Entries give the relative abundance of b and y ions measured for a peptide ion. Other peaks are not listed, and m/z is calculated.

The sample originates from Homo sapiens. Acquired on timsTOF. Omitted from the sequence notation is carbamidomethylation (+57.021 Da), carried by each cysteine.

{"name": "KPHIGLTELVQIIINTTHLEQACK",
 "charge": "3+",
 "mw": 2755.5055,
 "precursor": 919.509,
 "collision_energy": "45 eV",
 "ms2": [[834.941,100,"y14^2+"],[1088.646,97,"b10"],[665.398,90,"b12^2+"],[770.911,73,"y13^2+"],[544.827,72,"b10^2+"],[748.366,56,"y6"],[378.181,54,"y3"],[363.214,51,"b3"],[601.285,50,"y10^2+"],[1141.115,45,"y20^2+"],[476.298,45,"b4"],[608.856,44,"b11^2+"],[989.578,38,"b9"],[1087.520,19,"y9"],[1540.815,10,"y13"],[1056.062,7,"y18^2+"],[1126.144,7,"b20^2+"]]}

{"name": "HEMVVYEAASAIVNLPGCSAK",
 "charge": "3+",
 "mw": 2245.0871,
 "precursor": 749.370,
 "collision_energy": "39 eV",
 "ms2": [[945.482,100,"y9"],[814.411,99,"b15^2+"],[619.287,93,"y6"],[497.218,91,"b4"],[480.218,57,"b8^2+"],[846.414,53,"y8"],[305.182,49,"y3"],[522.234,42,"y5"],[515.737,41,"b9^2+"],[596.286,41,"b5"],[759.349,38,"b6"],[1058.566,38,"y10"],[444.700,34,"b7^2+"],[959.429,32,"b8"],[732.371,31,"y7"],[1188.535,31,"b11"],[888.392,19,"b7"]]}

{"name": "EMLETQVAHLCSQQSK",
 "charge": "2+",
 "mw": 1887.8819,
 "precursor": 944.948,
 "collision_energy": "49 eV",
 "ms2": [[503.217,100,"b4"],[362.203,75,"y3"],[987.468,64,"y8"],[1058.505,53,"y9"],[850.409,52,"y7"],[1386.679,51,"y12"],[577.294,48,"y5"],[604.265,48,"b5"],[374.174,46,"b3"],[902.429,45,"b8"],[1157.573,38,"y10"],[490.262,22,"y4"],[737.325,20,"y6"],[1039.488,20,"b9"],[732.323,10,"b6"]]}

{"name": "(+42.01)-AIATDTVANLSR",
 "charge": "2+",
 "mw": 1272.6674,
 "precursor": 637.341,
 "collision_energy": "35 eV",
 "ms2": [[489.278,100,"y4"],[175.119,98,"y1"],[514.251,97,"b5"],[375.235,79,"y3"],[1012.531,62,"b10"],[760.431,43,"y7"]]}

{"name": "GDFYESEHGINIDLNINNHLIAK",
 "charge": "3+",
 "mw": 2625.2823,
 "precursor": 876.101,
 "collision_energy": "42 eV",
 "ms2": [[900.000,100,"y16^2+"],[689.396,99,"y12^2+"],[681.802,84,"b12^2+"],[695.420,79,"y6"],[444.318,70,"y4"],[809.463,65,"y7"],[461.777,59,"y8^2+"],[320.124,56,"b3"],[1091.993,50,"b19^2+"],[612.230,50,"b5"],[795.857,50,"b14^2+"],[739.315,49,"b13^2+"],[575.341,47,"y10^2+"],[909.421,43,"b16^2+"],[1149.674,43,"y10"],[922.547,40,"y8"],[518.799,39,"y9^2+"],[625.260,39,"b11^2+"],[1148.535,39,"b20^2+"],[632.854,37,"y11^2+"],[331.234,35,"y3"],[405.235,35,"y7^2+"],[581.377,32,"y5"],[1249.512,29,"b11"],[852.879,29,"b15^2+"],[1154.090,29,"y20^2+"],[483.185,28,"b8^2+"],[1072.558,28,"y19^2+"],[1022.385,28,"b9"],[483.187,25,"b4"],[699.262,24,"b6"],[1477.623,20,"b13"],[964.521,14,"y17^2+"],[1135.469,14,"b10"],[828.305,13,"b7"],[831.470,6,"y15^2+"],[1036.590,6,"y9"],[1264.701,6,"y11"]]}

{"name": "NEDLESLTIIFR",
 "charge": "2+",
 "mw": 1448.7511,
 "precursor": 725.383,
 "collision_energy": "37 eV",
 "ms2": [[359.120,100,"b3"],[435.271,66,"y3"],[548.355,50,"y4"],[849.519,49,"y7"],[1015.494,49,"b9"],[472.204,42,"b4"],[1091.646,41,"y9"],[649.403,35,"y5"],[902.410,31,"b8"],[978.562,9,"y8"],[688.278,7,"b6"]]}